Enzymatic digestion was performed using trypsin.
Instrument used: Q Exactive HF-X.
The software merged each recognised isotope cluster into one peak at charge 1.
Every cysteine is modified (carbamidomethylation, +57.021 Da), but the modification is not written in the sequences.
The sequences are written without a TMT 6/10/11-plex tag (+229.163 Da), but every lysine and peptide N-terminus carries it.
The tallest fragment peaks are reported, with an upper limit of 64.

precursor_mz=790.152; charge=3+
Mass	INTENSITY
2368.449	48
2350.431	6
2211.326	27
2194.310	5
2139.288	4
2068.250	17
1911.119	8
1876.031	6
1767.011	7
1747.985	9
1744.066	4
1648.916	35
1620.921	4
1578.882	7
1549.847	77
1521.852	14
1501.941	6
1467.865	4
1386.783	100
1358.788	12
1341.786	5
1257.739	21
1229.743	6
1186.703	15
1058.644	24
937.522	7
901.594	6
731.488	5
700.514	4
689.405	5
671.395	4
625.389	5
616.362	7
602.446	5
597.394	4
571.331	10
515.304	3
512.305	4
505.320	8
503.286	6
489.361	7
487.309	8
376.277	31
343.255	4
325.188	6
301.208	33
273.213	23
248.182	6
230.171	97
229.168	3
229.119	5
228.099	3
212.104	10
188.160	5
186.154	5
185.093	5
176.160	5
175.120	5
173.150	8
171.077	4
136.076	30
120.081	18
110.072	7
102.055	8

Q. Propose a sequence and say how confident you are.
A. APNILENKEGLELLK, 99%

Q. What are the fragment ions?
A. 230.171 whole tag, 2368.449 p, 301.208 b1, 376.277 y1, 273.213 a1, 2068.250 y14, 102.055 imm E, 489.361 y2, 1767.011 b12, 901.594 y6, 1501.941 y9, 602.446 y3, 625.389 b4, 731.488 y4, 512.305 b3, 1467.865 b9, 1744.066 y11, 597.394 a4